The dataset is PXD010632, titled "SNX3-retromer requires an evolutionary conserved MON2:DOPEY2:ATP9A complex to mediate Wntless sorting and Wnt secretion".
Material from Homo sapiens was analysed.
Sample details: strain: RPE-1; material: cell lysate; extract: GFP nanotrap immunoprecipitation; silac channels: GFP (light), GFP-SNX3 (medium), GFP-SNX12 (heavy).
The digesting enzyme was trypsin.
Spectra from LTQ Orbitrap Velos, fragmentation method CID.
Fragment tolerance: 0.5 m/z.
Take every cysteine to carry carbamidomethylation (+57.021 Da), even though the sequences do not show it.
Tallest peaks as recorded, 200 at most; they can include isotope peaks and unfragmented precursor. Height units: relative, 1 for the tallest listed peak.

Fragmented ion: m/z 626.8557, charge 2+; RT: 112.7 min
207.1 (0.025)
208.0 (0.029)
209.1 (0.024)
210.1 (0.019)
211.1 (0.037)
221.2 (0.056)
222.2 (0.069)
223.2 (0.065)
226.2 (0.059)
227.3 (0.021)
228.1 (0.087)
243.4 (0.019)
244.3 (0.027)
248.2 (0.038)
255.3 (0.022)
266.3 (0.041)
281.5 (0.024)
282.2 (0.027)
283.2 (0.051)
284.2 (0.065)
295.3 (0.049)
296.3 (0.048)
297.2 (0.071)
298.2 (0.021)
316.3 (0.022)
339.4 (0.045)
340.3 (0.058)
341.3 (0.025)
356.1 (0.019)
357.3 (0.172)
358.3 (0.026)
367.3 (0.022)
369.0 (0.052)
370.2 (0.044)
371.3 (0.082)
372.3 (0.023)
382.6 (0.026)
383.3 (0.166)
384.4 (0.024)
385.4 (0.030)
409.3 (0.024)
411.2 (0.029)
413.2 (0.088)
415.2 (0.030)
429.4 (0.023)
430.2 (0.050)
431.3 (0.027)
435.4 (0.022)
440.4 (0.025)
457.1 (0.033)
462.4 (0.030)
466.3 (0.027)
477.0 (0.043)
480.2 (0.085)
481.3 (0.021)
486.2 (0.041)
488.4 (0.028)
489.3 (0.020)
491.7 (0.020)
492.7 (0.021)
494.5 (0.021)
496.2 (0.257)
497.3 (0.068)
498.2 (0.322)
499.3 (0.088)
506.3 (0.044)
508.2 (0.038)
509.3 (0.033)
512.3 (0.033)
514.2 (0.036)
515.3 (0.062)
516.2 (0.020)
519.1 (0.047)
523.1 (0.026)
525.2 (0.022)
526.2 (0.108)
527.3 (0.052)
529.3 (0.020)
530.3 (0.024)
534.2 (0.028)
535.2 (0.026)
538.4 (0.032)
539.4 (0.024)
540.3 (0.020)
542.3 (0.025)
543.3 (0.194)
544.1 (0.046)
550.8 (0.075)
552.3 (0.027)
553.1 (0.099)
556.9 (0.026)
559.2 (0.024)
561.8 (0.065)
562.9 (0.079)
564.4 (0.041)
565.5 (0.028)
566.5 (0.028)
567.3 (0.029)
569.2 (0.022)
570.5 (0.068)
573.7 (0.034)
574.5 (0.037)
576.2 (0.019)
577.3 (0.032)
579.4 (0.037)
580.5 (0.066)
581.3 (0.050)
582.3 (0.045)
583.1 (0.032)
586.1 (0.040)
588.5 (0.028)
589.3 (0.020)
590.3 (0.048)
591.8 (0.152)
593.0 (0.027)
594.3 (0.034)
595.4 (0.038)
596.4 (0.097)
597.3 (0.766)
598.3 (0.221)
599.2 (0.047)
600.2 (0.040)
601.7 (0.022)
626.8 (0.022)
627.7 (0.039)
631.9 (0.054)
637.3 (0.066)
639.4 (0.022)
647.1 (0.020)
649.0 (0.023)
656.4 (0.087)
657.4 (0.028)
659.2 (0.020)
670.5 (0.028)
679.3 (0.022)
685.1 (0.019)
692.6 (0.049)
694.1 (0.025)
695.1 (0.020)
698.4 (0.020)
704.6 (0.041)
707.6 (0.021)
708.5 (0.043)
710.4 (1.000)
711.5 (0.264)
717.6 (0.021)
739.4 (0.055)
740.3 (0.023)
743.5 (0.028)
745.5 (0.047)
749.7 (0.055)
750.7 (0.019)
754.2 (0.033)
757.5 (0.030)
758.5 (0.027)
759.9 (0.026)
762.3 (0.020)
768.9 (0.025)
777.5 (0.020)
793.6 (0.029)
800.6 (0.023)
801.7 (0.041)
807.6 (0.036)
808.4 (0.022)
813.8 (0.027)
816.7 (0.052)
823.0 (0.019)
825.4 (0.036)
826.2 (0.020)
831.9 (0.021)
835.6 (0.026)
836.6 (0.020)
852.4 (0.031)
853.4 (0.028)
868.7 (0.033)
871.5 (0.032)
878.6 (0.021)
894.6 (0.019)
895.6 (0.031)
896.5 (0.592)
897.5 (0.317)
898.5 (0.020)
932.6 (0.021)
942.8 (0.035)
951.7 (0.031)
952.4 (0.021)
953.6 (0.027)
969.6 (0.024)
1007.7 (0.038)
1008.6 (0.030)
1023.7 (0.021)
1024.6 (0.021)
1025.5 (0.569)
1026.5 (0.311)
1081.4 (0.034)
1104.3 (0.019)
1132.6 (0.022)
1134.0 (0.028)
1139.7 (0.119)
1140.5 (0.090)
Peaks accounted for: 284.2: y2 | 383.3: y3 | 496.2: y4 | 597.3: y5 | 710.4: y6 | 896.5: y7 | 1025.5: y8 | 1139.7: y9 | 228.1: b2 | 357.3: b3 | 543.3: b4 | 656.4: b5 | 757.5: b6 | 969.6: b8 | 579.4: y5-H2O | 211.1: b2-NH3 | 525.2: b4-H2O | 526.2: b4-NH3 | 739.4: b6-H2O | 515.3: a4 | 358.3: b3 iso1 | 384.4: y3 iso1 | 497.3: y4 iso1 | 544.1: b4 iso1 | 598.3: y5 iso1 | 657.4: b5 iso1 | 711.5: y6 iso1 | 897.5: y7 iso1 | 1026.5: y8 iso1 | 1140.5: y9 iso1
Sequence: INEWLTLVEK[+8.0142] (prob. 99%)
Modified residues: a heavy SILAC label on K10
Formula: C52[13C]6H93N11[15N]2O17
Monoisotopic mass: 1251.6954 Da
Explained intensity: 48%
From protein: Cytoplasmic dynein 1 heavy chain 1 (DYNC1H1, Q14204)
Residues whose order the peaks leave open: E9-K10